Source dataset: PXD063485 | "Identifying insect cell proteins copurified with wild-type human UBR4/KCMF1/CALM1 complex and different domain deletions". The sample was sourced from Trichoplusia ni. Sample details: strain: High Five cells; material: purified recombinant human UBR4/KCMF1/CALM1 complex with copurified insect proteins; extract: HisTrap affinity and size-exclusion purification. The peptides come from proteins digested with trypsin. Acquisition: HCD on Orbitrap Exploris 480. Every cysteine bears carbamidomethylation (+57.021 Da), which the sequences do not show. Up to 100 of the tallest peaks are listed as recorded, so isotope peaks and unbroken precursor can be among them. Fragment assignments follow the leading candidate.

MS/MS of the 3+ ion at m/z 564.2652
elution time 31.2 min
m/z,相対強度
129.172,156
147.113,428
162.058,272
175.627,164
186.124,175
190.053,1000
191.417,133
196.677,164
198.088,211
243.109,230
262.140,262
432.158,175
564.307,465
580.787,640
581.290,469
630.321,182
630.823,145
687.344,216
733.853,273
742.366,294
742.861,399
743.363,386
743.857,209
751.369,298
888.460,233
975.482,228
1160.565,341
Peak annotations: y1 +K (147.113) | y2 +D (262.140) | y7 (888.460) | y8 +S (975.482) | y10 +GQ (1160.565) | y10²⁺ (580.787) | y11²⁺ +V (630.321) | y12²⁺ +N (687.344) | y13²⁺ +Q (751.369) | b1 +(ac)-M(ox) (190.053) | b3 +QN (432.158) | y13-H2O²⁺ (742.366) | y13-NH3²⁺ (742.861) | a1 (162.058) | internal QN (243.109) | y10²⁺ 13C (581.290) | y11²⁺ 13C (630.823) | y13-NH3²⁺ 13C (743.363)
Suggested sequence: (ac)-M(ox)QNVGQSENRNIDK
Confidence: high
PTMs: acetylation on the N-terminus and oxidation on M1 | Chemical formula: C66H111N23O27S | Monoisotopic mass: 1689.7740 Da | Mass error: -0.2 ppm | Explained intensity: 76% | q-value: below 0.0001 | Organism: Trichoplusia ni | Stretches of unproven order: G5-Q6, E8-I12